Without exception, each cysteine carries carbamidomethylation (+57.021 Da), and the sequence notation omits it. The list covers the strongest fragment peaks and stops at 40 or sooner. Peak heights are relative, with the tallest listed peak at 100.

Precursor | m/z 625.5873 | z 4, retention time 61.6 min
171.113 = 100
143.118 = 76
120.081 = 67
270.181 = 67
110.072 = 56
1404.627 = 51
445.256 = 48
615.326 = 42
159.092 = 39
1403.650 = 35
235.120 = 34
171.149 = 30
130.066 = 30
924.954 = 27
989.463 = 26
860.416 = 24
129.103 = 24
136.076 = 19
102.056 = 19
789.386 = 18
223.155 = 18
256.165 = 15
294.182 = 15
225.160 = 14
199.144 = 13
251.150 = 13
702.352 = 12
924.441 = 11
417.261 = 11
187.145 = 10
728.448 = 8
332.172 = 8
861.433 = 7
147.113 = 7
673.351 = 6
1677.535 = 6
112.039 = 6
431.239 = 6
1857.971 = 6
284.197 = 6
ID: VAVVGLLPPHIPMWEASSPSHFK - secure
Formula: C118H179N29O29S | Calculated monoisotopic mass: 2498.3144 Da | Bonds covered: 12 of 22 | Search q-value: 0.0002 | Source protein: Phosphatase/nucleotidase (TPE_0660, S6A320) | Position in protein: 204-226 | Measured neutral mass: 2498.320 Da | Order not shown by the fragments: V1-A2, V4-L7, P8-I11, P12-W14, P19-S20
Annotation: 171.113 [b2+] | 143.118 [a2+] | 120.081 [immonium F] | 270.181 [b3+] | 110.072 [immonium H] | 445.256 [int LPPH] | 615.326 [y5+] | 159.092 [immonium W] | 1403.650 [y12+] | 235.120 [int PH] | 171.149 [int VV-CO] | 989.463 [y9+] | 860.416 [y8+] | 129.103 [y1-H2O+] | 102.056 [immonium E] | 789.386 [y7+] | 223.155 [int HI-CO] | 256.165 [int VVG] | 294.182 [y2+] | 199.144 [int VV] | 251.150 [int HI] | 702.352 [y6+] | 924.441 [y16++] | 332.172 [int PPH] | 147.113 [y1+] | 673.351 [int PPHIPM] | 431.239 [y3+] | 284.197 [int GLL]

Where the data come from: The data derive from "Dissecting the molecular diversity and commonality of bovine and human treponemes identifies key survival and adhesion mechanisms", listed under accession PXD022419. Recorded for this sample: organism: Treponema pedis; material: cell pellet. Proteins were digested with trypsin. Acquisition was done on Q Exactive.